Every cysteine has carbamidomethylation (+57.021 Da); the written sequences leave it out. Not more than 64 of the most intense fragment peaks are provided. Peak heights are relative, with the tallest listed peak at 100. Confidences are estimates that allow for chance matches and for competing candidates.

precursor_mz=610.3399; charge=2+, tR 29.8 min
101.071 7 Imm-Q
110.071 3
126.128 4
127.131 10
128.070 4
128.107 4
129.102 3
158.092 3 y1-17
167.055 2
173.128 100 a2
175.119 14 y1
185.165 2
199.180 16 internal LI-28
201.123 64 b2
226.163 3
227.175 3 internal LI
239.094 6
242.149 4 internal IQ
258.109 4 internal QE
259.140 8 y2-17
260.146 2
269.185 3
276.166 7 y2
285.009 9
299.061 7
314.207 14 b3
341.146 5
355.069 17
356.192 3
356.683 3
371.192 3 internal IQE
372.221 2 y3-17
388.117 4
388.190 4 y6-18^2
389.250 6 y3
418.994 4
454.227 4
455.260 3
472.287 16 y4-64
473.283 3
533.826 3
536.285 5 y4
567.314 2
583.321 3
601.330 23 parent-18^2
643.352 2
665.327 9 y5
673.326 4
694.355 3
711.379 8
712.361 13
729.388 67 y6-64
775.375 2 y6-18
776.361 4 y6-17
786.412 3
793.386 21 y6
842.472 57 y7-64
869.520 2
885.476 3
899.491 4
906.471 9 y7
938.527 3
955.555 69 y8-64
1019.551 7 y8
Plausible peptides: {"TVLIQEM(ox)ITR": "almost certain, 99%"}
Mods: oxidation on M7
Formula: C52H94N14O17S
Calculated mass: 1218.6642 Da
Error: +0.9 ppm
Bond coverage: 8 of 9
From protein: ATP synthase subunit beta (atpD, A0AA45L3C6)
Location: 171-180
Species: Actinosynnema pretiosum
Stretches of unproven order: T1-V2

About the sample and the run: Taxonomy: Actinosynnema pretiosum. Experimental condition: strain: ATCC 31280; material: mycelium cell lysate; genotype: wild type; extract: photoaffinity probe pull-down, streptavidin enrichment; tmt mix: dead-YNE control probe (126) and QG-YNE AP-3 probe (127). The protease here was trypsin. The fragmentation method was HCD, and the measurements were made on Orbitrap Fusion Lumos.